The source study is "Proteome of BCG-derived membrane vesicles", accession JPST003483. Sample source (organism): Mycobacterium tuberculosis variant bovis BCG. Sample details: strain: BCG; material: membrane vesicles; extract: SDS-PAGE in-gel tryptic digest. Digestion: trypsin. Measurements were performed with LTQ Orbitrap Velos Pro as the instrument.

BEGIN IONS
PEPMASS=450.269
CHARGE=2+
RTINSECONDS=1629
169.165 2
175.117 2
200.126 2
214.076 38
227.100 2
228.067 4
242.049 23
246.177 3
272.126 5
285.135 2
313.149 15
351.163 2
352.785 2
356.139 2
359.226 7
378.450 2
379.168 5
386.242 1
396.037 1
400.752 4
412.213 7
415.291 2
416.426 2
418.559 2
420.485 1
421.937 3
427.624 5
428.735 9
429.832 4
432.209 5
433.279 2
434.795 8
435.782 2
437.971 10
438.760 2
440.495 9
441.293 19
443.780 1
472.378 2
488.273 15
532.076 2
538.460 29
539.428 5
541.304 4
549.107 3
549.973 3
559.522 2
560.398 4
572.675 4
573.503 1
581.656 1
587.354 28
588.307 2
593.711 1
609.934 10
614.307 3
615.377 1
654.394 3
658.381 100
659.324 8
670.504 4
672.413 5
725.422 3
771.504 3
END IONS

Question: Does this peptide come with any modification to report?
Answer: Yes. What should be reported: carbamidomethylation on the N-terminus.

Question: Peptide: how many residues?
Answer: A total of 8 residues.

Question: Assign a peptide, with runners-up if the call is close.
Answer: (cam)-ALAVEIAR 85%

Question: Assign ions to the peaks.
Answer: y6 = 658.381 | y5 = 587.354 | y4 = 488.273 | b5 = 541.304 | b6 = 654.394 | b7 = 725.422 | y1 = 175.117 | y7++ = 386.242

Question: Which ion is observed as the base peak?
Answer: The m/z 658.381 peak is y6, meaning the last 6 residues (AVEIAR), charge 1+.

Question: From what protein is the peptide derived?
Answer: Alanine racemase (ERS027661_03752, A0A655AJQ1), residues 188 to 195; the same sequence is also encoded elsewhere (other genes: 3).

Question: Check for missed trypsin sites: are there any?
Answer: None.